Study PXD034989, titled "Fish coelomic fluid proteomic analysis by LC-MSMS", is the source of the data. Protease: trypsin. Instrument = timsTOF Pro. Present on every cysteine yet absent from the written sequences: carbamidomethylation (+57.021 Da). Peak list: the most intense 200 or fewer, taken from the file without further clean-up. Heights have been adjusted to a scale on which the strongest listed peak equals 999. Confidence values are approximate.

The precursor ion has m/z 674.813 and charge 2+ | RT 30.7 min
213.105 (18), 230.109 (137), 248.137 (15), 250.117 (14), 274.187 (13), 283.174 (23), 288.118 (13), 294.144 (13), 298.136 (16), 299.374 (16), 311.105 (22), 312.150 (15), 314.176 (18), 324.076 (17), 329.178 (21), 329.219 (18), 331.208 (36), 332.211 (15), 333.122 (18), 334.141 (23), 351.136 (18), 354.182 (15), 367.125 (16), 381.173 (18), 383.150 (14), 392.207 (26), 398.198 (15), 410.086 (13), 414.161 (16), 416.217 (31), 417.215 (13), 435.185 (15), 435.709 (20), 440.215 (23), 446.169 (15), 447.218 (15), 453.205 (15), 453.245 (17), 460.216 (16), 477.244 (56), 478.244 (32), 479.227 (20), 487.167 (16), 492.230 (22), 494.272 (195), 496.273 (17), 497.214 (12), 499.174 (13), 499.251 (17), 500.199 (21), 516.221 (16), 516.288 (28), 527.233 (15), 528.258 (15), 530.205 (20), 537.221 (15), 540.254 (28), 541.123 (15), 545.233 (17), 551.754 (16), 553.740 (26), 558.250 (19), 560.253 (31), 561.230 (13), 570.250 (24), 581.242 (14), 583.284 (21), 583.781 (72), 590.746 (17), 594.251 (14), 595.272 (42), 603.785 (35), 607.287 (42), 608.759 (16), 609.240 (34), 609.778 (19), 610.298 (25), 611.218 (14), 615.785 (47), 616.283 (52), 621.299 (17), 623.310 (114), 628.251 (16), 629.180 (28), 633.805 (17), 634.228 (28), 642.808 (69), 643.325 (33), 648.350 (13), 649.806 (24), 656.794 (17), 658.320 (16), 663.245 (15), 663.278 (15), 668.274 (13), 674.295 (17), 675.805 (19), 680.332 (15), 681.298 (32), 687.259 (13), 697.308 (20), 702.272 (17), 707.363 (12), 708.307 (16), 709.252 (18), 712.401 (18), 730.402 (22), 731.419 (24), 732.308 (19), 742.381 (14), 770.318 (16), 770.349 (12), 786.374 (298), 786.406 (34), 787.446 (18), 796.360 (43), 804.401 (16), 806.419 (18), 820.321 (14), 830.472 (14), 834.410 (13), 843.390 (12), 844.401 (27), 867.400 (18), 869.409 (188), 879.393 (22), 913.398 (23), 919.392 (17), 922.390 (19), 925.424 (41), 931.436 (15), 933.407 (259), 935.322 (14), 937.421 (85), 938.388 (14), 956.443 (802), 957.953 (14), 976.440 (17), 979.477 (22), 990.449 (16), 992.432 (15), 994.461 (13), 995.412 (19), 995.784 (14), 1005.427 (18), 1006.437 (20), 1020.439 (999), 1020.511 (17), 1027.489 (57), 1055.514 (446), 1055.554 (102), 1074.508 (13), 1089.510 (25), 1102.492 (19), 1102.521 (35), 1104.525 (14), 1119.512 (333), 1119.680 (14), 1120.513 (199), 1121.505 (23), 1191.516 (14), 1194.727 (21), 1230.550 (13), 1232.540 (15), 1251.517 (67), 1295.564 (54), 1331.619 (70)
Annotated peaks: 274.187 y2 +VR | 331.208 y3 +G | 494.272 y4 +Y | 623.310 y5 +E | 786.374 y6 +Y | 933.407 y7 +M[Oxidation] | 1020.439 y8 +S | 1119.512 y9 +V | 560.253 y9++ | 230.109 b2 +TQ | 329.178 b3 +V | 416.217 b4 +S | 314.176 y3-NH3 | 477.244 y4-NH3 | 869.409 y7-CH4SO | 956.443 y8-CH4SO | 1055.514 y9-CH4SO | 1102.492 y9-NH3 | 528.258 y9-CH4SO++ | 551.754 y9-NH3++ | 1230.550 y10-NH3 | 615.785 y10-NH3++ | 312.150 b3-NH3 | 398.198 b4-H2O | 499.251 b5-CH4SO | 545.233 b5-H2O | 708.307 b6-H2O | 642.808 precursor-CH4SO++ | 311.105 M[Oxidation]Y internal | 334.141 VSM[Oxidation] internal | 332.211 y3 iso1 | 478.244 y4-NH3 iso1 | 616.283 y10-NH3++ iso1 | 1120.513 y9 iso1
Ranking:
* TQVSM[Oxidation]YEYGVR | firm
Modified residues: oxidation on M5
Molecular formula: C58H89N15O20S
Explained intensity: 61%
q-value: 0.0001
Neutral mass: 1347.611 Da
Order taken from the database: T1-Q2, V10-R11